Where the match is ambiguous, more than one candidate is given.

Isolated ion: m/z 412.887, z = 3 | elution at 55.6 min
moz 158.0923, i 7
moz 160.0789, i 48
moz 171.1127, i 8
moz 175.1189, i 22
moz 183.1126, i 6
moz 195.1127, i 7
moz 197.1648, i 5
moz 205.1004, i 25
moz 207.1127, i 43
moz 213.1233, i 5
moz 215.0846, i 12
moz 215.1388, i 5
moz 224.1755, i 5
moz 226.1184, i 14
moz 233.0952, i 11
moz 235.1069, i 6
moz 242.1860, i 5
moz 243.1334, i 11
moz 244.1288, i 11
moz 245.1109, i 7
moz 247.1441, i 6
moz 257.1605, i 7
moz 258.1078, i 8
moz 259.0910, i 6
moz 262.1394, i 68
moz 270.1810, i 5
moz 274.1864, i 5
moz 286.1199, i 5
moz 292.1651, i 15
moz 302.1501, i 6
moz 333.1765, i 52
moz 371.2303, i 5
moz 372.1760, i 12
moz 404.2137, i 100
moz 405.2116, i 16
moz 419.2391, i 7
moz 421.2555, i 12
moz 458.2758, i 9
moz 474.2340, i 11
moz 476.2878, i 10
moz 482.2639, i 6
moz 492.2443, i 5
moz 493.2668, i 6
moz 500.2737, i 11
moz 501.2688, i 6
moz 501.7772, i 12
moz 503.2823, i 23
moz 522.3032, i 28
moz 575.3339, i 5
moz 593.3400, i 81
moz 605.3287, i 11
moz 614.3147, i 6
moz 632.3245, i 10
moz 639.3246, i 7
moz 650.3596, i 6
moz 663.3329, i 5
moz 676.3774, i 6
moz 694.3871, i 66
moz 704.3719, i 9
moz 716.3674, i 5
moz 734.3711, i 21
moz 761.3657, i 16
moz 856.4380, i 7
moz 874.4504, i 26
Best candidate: AYKLEEVAADK (confident)
Modified residues: none
Formula: C55H89N13O19
Calculated mass: 1235.6398 Da
Matched intensity: 53%
Bond coverage: 8 of 10
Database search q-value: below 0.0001
From protein: Indole-3-glycerol phosphate synthase (trpC, Q5LRH7)
Position in protein: 11-21
Protein's organism: Ruegeria pomeroyi
Neutral mass: 1235.639 Da
Order taken from the database: A1-Y2, D10-K11
Marked peaks:
- 171.1127: internal-VA
- 207.1127: a2
- 215.1388: internal-LE-CO
- 235.1069: b2
- 242.1860: internal-KL
- 243.1334: internal-LE
- 244.1288: y2-H2O
- 245.1109: y2-NH3
- 258.1078: internal-AAD
- 259.0910: internal-EE
- 262.1394: y2
- 292.1651: internal-YK
- 333.1765: y3
- 371.2303: internal-KLE
- 372.1760: internal-LEE
- 404.2137: y4
- 458.2758: b4-H2O
- 476.2878: b4
- 493.2668: y9-NH3^2
- 500.2737: internal-KLEE
- 501.7772: y9^2
- 503.2823: y5
- 605.3287: b5
- 614.3147: y6-H2O
- 632.3245: y6
- 716.3674: b6-H2O
- 734.3711: b6
- 761.3657: y7
- 856.4380: y8-H2O
- 874.4504: y8
Apparently also in the isolation window: MTATFVR [z=2] - y1 175.1189, b2 233.0952, y2 274.1864, y3 421.2555, y4 522.3032, y5 593.3400, y6 694.3871

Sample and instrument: Species listed for the study: Alteromonas macleodii and Ruegeria pomeroyi DSS-3. Sample conditions: strain: DSS-3; material: cells; medium: acetate. Digestion protease: trypsin. MS used: Orbitrap Fusion.